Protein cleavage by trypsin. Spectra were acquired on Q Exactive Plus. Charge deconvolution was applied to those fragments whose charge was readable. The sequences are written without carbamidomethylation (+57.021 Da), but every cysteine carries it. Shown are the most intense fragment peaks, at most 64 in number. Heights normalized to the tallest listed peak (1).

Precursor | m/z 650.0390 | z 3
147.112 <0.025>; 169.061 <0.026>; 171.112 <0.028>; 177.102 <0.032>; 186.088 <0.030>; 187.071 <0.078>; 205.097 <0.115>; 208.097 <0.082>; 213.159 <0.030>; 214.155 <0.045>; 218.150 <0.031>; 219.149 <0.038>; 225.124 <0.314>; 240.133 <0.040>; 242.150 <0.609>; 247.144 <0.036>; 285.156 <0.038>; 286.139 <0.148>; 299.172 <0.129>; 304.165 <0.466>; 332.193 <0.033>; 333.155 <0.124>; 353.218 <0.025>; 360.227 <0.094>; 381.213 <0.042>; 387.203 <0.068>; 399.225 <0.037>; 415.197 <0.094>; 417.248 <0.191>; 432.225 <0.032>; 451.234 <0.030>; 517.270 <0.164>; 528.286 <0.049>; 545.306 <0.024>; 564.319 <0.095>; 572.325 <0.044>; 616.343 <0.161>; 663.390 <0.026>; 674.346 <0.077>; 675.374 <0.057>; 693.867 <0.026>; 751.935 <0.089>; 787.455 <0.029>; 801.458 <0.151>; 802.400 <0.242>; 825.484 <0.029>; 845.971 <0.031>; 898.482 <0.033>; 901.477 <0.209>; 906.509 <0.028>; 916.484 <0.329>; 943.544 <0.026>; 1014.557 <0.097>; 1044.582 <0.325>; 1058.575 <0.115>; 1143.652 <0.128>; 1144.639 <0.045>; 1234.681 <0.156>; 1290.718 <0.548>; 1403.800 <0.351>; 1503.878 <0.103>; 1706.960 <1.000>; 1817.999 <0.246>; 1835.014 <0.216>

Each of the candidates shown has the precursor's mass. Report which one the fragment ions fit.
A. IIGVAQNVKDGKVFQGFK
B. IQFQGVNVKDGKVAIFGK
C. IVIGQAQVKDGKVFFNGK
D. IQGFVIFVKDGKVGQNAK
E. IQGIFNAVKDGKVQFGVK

Choose D, IQGFVIFVKDGKVGQNAK. Matched b and y ion counts: 3 for A, 6 for B, 3 for C, 19 for D and 6 for E.

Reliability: 99%
Fragment ions: y1 (147.112) | internal GF-CO (177.102) | internal QG (186.088) | internal GF (205.097) | internal VI (213.159) | a2 (214.155) | y2 (218.150) | internal FV-CO (219.149) | b2-NH3 (225.124) | b2 (242.150) | internal FV (247.144) | internal VGQ (285.156) | b3 (299.172) | internal GFV (304.165) | y3 (332.193) | internal QGF (333.155) | internal FVI (360.227) | internal GFVI (417.248) | internal QGFV (432.225) | y5 (517.270) | b5-NH3 (528.286) | b5 (545.306) | y11(2+) (572.325) | y6 (616.343) | y14(2+) (751.935) | b7-H2O (787.455) | y8 (801.458) | y15(2+) (825.484) | y9-H2O (898.482) | y9 (916.484) | y10 (1044.582) | y11 (1143.652) | y12 (1290.718) | y13 (1403.800) | y16 (1706.960) | y17-NH3 (1817.999) | y17 (1835.014)